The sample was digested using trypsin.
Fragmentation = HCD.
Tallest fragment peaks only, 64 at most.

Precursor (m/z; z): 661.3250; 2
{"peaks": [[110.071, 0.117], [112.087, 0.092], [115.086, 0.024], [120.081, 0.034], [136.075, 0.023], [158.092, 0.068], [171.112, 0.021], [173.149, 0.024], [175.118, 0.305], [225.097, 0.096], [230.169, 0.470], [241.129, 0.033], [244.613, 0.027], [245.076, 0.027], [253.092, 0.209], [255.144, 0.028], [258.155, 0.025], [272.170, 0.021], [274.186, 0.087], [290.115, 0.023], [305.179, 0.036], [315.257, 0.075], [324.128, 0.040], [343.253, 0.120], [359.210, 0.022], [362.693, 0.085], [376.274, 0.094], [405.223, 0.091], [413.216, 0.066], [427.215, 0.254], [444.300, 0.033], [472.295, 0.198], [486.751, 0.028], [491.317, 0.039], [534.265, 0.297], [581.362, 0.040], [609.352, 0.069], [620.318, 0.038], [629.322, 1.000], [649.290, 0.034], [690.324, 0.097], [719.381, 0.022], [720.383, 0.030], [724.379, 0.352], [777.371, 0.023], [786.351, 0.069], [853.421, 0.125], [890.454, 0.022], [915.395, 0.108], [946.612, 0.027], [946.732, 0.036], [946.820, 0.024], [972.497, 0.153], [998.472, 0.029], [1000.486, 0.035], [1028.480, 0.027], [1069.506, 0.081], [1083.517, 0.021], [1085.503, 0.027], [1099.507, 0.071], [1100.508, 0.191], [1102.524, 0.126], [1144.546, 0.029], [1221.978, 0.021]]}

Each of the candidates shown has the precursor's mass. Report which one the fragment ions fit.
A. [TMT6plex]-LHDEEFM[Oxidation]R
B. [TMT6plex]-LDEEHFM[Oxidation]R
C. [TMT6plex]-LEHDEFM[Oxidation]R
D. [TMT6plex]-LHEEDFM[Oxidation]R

Best fit: C

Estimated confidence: near certain, 99%
Peak assignments: 110.071 is imm H, 112.087 is imm R-NH3, 120.081 is imm F, 158.092 is y1-NH3, 175.118 is y1, 230.169 is cleaved tag, 258.155 is y2-CH4SO, 315.257 is a1, 343.253 is b1, 362.693 is b4²⁺, 405.223 is y3-CH4SO, 427.215 is b5²⁺, 444.300 is a2, 472.295 is b2, 534.265 is y4-CH4SO, 581.362 is a3, 609.352 is b3, 629.322 is precursor-CH4SO²⁺, 649.290 is y5-CH4SO, 724.379 is b4, 786.351 is y6-CH4SO, 853.421 is b5, 915.395 is y7-CH4SO, 972.497 is a6, 1000.486 is b6